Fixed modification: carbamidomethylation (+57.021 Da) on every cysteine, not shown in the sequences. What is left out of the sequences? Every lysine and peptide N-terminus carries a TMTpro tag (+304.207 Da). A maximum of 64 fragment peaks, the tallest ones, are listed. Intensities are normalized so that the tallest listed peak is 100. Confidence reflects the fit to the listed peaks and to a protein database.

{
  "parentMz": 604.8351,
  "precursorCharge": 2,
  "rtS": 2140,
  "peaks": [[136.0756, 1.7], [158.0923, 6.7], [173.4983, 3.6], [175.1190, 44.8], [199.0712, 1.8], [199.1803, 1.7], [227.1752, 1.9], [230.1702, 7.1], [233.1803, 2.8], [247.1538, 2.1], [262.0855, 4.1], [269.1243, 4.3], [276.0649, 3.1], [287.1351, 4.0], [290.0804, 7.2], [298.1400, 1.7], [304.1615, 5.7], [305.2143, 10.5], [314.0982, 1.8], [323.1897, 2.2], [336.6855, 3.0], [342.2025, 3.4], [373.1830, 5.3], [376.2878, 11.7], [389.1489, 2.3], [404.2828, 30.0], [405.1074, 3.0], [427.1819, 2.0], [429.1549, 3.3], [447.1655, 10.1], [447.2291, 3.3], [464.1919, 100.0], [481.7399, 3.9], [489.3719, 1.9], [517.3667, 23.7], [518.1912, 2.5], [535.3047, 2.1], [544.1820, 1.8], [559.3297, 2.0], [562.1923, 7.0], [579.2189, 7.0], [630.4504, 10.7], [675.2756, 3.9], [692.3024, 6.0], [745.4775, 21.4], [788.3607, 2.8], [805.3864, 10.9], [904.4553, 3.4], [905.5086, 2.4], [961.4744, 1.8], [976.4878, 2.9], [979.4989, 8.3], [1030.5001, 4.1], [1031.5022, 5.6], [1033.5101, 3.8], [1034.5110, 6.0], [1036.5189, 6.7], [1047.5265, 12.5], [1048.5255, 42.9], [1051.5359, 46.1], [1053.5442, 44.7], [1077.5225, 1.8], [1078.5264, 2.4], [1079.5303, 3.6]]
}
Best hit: VILDCER - 99%
Modified residues: only the fixed ones; Molecular formula: C45[13C]7H90N12[15N]2O16S; Bond coverage: 6 of 6; Protein's organism: Rattus norvegicus; Neutral mass: 1207.656 Da; Order not shown by the fragments: none
What each peak is:
y1	175.1190
y2	304.1615
y3	464.1919
y4	579.2189
y5	692.3024
y6	805.3864
b1	404.2828
b2	517.3667
b3	630.4504
b4	745.4775
b5	905.5086
y1-NH3	158.0923
y2-NH3	287.1351
y3-NH3	447.1655
y4-NH3	562.1923
y5-NH3	675.2756
y6-NH3	788.3607
a1	376.2878
a2	489.3719
internal IL-CO	199.1803
internal IL	227.1752
internal CE-CO	262.0855
internal DC	276.0649
internal CE	290.0804
internal ILD	342.2025
internal LDC	389.1489
internal DCE	405.1074
internal LDCE	518.1912
whole tag	305.2143

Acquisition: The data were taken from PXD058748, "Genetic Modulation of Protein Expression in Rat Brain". The sample comes from Rattus norvegicus. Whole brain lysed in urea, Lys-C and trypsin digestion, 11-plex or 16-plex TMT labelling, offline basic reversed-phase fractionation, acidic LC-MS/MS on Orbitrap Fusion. Conditions of this sample: material: whole brain. Enzyme used for proteolysis: trypsin. Spectra were recorded on Orbitrap Fusion using HCD fragmentation.